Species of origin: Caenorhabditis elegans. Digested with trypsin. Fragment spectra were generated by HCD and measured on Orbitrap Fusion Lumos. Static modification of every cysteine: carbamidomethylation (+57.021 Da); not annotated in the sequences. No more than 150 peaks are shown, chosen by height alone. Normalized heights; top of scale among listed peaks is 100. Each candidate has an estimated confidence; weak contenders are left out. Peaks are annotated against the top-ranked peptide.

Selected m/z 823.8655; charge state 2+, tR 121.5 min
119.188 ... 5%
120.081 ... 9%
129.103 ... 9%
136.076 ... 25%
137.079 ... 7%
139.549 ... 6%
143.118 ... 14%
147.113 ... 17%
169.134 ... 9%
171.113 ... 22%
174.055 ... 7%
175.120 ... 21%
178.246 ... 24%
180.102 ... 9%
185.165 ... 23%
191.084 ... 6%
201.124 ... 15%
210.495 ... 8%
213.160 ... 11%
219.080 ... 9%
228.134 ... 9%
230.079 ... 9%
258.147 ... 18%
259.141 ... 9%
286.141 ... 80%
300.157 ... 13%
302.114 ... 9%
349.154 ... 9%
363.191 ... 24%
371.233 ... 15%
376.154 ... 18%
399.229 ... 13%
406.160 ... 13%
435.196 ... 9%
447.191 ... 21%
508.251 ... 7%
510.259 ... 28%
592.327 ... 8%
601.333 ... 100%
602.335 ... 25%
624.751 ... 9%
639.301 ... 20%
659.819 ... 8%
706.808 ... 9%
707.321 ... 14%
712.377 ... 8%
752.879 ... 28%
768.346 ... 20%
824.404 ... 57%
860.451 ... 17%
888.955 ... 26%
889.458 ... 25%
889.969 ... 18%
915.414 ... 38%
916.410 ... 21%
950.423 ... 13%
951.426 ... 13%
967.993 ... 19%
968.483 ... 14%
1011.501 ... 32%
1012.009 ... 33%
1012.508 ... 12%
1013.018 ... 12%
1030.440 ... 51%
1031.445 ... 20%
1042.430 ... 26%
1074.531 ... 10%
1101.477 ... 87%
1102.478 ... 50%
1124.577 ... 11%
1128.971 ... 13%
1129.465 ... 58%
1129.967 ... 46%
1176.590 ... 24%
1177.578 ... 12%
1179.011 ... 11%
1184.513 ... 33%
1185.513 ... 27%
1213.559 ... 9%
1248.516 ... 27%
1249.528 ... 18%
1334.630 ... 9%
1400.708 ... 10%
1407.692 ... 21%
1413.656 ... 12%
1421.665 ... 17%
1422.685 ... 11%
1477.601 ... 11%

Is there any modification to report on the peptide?
Yep: oxidation on M5.

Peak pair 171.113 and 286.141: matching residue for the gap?
Observed 115.028, residue mass 115.027, matched to aspartate (D).

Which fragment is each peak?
{"1101.477": "y9", "286.141": "b3", "1030.440": "y8", "1102.478": "y9 iso1", "915.414": "y7", "1184.513": "y10-CH4SO", "510.259": "y4", "1185.513": "y10-CH4SO iso1", "1248.516": "y10", "363.191": "y3", "171.113": "b2", "447.191": "internal-ADLM[+15.9949]", "916.410": "y7 iso1", "768.346": "y6", "1031.445": "y8 iso1", "639.301": "y5", "376.154": "internal-DLM[+15.9949]", "1249.528": "y10 iso1", "258.147": "a3", "147.113": "y1", "371.233": "a4", "143.118": "a2", "399.229": "b4", "406.160": "internal-FEE", "300.157": "internal-ADL", "129.103": "y1-H2O", "120.081": "immonium F"}

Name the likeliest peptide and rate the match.
1. VADLM[+15.9949]ADFEEFSEK (99%)

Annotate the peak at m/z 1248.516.
The ion observed at m/z 1248.516 is y10. It represents the last 10 residues (MADFEEFSEK), charge 1+.

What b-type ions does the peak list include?
b2, b3 and b4.

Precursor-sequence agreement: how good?
The calculated m/z comes out at 823.8664, for an error of -1.0 ppm.